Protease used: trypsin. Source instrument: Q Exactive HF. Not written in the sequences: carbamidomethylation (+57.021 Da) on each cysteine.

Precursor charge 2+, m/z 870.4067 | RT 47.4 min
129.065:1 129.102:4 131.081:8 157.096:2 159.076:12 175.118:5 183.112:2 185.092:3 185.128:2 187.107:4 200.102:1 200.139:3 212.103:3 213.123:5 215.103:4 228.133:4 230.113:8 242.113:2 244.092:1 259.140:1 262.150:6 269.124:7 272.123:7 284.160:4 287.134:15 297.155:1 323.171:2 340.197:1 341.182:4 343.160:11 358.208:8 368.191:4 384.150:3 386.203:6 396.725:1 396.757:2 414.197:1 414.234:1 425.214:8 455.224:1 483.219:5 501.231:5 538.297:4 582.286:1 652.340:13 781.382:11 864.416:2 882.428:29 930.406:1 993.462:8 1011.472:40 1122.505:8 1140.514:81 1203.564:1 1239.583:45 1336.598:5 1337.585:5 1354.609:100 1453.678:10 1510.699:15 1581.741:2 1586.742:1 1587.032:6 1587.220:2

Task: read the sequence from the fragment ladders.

Precursor at m/z 870.4067 and 2+, hence neutral mass 1738.799 Da.

For the y series, read from the C-terminus and start from water plus a proton (19.018):
y1 175.118: +156.100 = R
y2 262.150: +87.032 = S
y3 425.214: +163.064 = Y
y4 538.297: +113.083 = L/I
y5 652.340: +114.043 = N
y6 781.382: +129.042 = E
y7 882.428: +101.046 = T
y8 1011.472: +129.044 = E
y9 1140.514: +129.042 = E
y10 1239.583: +99.069 = V
y11 1354.609: +115.026 = D
y12 1453.678: +99.069 = V
y13 1510.699: +57.021 = G
y14 1581.741: +71.042 = A
Mass difference, last y ion to MH+: 158.07 = a mass that would fit A + S, or G + T

For the b series, read from the N-terminus and start from a proton (1.007):
b2 159.076: +158.069 = a mass that would fit A + S, or G + T
b3 230.113: +71.037 = A
b4 287.134: +57.021 = G
b5 386.203: +99.069 = V
b6 501.231: +115.028 = D

From these steps alone: [gap 158.069]AGVDVEETENLYSR. Mass does not tell L from I, so L stands for either.

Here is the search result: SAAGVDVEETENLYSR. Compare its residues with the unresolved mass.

158.069 = SA (calculated 158.069)
Total: 1738.801 Da calculated, 1738.799 Da from the precursor.

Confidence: 0.99
Annotated peaks:
129.065 → int AG
129.102 → int GV-28
131.081 → a2
157.096 → int GV
159.076 → b2
175.118 → y1
187.107 → int VD-28
200.102 → int AAG
200.139 → int NL-28
212.103 → b3-18
215.103 → int VD
228.133 → int NL
230.113 → b3
244.092 → int EN
259.140 → a4
262.150 → y2
269.124 → b4-18
272.123 → int GVD
287.134 → b4
343.160 → int AGVD
358.208 → a5
368.191 → b5-18
386.203 → b5
425.214 → y3
483.219 → b6-18
501.231 → b6
538.297 → y4
582.286 → b7-18
652.340 → y5
781.382 → y6
864.416 → y7-18
882.428 → y7
993.462 → y8-18
1011.472 → y8
1122.505 → y9-18
1140.514 → y9
1239.583 → y10
1336.598 → y11-18
1337.585 → y11-17
1354.609 → y11
1453.678 → y12
1510.699 → y13
1581.741 → y14